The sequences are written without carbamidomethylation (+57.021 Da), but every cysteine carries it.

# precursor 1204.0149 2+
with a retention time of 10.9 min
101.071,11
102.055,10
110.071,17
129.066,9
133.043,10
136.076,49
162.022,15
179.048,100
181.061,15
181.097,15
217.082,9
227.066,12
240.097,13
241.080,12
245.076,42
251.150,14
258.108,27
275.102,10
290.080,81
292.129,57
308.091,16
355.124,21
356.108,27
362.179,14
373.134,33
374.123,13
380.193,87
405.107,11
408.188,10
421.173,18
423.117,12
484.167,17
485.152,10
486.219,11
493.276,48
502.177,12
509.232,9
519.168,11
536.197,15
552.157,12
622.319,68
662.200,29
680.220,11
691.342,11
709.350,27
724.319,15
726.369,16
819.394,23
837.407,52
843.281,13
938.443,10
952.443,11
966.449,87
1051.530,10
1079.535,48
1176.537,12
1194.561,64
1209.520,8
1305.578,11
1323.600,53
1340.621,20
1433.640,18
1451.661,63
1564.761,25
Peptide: LEHLESQELDEQIYQEDEC
Certainty: 0.99
Modifications: only the fixed ones | Molecular formula: C100H151N25O42S | Theoretical neutral mass: 2406.0169 Da | Precursor mass error: -0.7 ppm | Matched intensity: 80% | Backbone bonds with an ion: 16 of 18 | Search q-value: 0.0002 | Observed mass: 2406.015 Da | Order taken from the database: L1-H3
Assigned peaks:
y1	179.048
y2	308.091
y3	423.117
y4	552.157
y5	680.220
y6	843.281
b3	380.193
b4	493.276
b5	622.319
b6	709.350
b7	837.407
b8	966.449
b9	1079.535
b10	1194.561
b11	1323.600
b12	1451.661
y2-H2O	290.080
y3-H2O	405.107
b3-H2O	362.179
b6-H2O	691.342
b7-H2O	819.394
b12-H2O	1433.640
internal-ES	217.082
internal-DE-H2O	227.066
internal-QE-H2O	240.097
internal-DE	245.076
internal-HL	251.150
internal-QE	258.108
internal-YQ	292.129
internal-DEQ-H2O	355.124
internal-DEQ	373.134
internal-YQE	421.173
internal-QELD	486.219
internal-QEDE	502.177
internal-EHLE	509.232
internal-YQED	536.197
imm. Q	101.071
imm. E	102.055
imm. H	110.071
imm. C(cam)	133.043
imm. Y	136.076

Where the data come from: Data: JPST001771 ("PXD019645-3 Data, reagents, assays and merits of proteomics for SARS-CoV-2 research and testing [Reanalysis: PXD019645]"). Sample conditions: material: cells. Protease used: trypsin. The peptides were measured on Orbitrap Fusion Lumos.